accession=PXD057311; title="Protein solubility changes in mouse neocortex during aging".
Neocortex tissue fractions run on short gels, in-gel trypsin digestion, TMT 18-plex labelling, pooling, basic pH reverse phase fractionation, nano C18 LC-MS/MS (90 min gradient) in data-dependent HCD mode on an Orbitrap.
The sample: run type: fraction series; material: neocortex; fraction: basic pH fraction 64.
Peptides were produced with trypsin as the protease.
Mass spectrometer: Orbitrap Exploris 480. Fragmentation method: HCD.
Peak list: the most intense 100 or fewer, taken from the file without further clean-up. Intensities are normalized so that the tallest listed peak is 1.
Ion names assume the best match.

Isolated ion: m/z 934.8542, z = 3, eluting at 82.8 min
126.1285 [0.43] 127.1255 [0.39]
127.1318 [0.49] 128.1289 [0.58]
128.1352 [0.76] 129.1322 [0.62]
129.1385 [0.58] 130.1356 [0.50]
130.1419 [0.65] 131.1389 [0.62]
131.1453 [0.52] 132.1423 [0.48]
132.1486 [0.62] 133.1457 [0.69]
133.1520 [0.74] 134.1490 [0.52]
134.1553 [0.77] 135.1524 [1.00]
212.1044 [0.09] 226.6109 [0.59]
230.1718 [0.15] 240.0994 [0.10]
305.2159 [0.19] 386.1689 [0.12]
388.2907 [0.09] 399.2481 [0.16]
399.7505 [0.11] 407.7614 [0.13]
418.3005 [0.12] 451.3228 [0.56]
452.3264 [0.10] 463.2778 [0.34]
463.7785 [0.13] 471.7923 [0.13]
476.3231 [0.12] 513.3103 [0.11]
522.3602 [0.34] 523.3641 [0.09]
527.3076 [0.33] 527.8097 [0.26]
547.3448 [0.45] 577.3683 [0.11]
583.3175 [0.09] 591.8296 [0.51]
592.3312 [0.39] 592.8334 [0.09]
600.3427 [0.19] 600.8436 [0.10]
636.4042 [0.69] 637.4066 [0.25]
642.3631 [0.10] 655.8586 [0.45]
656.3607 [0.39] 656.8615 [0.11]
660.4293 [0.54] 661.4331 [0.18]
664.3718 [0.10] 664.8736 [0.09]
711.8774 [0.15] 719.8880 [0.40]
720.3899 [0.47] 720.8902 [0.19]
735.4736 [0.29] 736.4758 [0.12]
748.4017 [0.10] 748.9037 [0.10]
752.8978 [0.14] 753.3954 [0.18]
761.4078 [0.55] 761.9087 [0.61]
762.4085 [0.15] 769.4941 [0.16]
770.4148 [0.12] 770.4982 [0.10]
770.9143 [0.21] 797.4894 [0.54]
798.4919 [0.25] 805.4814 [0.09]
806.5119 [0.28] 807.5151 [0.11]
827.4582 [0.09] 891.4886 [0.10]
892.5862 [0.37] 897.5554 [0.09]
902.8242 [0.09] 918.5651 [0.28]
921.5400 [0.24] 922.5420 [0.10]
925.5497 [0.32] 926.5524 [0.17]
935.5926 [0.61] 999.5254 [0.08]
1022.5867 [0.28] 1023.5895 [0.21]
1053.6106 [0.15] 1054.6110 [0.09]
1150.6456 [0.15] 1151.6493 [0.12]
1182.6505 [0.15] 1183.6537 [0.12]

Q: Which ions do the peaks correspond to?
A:
y1+ +K(tmtpro)	451.32
y2+ +A	522.36
y3+ +N	636.40
y4+ +V	735.47
y5+ +A	806.51
y6+ +D	921.54
y7+ +T	1022.59
y8+ +Q	1150.65
b1+ +(tmtpro)-L	418.30
b2+ +E	547.34
b3+ +L	660.43
b4+ +H	797.49
b4++	399.25
b5+ +Q	925.55
b5++	463.28
b6+ +Q	1053.61
b6++	527.31
b7+ +E	1182.65
b7++	591.83
b8++ +Q	655.86
b9++ +Q	719.89
b10++ +T	770.41
b7-NH3++	583.32
b10-H2O++	761.41
a4+	769.49
a5+	897.56
internal QQE	386.17
whole tag	305.22
tag reporter	126.13
tag reporter	127.13
tag reporter	127.13
tag reporter	128.13
tag reporter	128.14
tag reporter	129.13
tag reporter	129.14
tag reporter	130.14
tag reporter	130.14
tag reporter	131.14
tag reporter	131.15
tag reporter	132.14
tag reporter	132.15
tag reporter	133.15
tag reporter	133.15
tag reporter	134.15
tag reporter	134.16
tag reporter	135.15
b4++ iso1	399.75
y1+ iso1	452.33
b5++ iso1	463.78
y2+ iso1	523.36
b6++ iso1	527.81
b7++ iso1	592.33
b7++ iso2	592.83
y3+ iso1	637.41
b8++ iso1	656.36
b8++ iso2	656.86
b3+ iso1	661.43
b9++ iso1	720.39
b9++ iso2	720.89
y4+ iso1	736.48
b10-H2O++ iso1	761.91
b10-H2O++ iso2	762.41
a4+ iso1	770.50
b10++ iso1	770.91
b4+ iso1	798.49
y5+ iso1	807.52
y6+ iso1	922.54
b5+ iso1	926.55
y7+ iso1	1023.59
b6+ iso1	1054.61
y8+ iso1	1151.65
b7+ iso1	1183.65

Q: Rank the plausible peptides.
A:
1. (tmtpro)-LELHQQEQQTLQTDAVNAK(tmtpro) 99%

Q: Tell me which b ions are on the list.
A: b1, b2, b3, b4, b5, b6, b7, b8, b9 and b10.

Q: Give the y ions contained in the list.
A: y1, y2, y3, y4, y5, y6, y7 and y8.

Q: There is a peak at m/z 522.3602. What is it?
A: Identity of m/z 522.3602: y2+ - the last 2 residues (AK), charge 1+.

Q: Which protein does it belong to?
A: Transmembrane and coiled-coil domain protein 3 (Tmcc3, Q8R310), residues 390 to 408.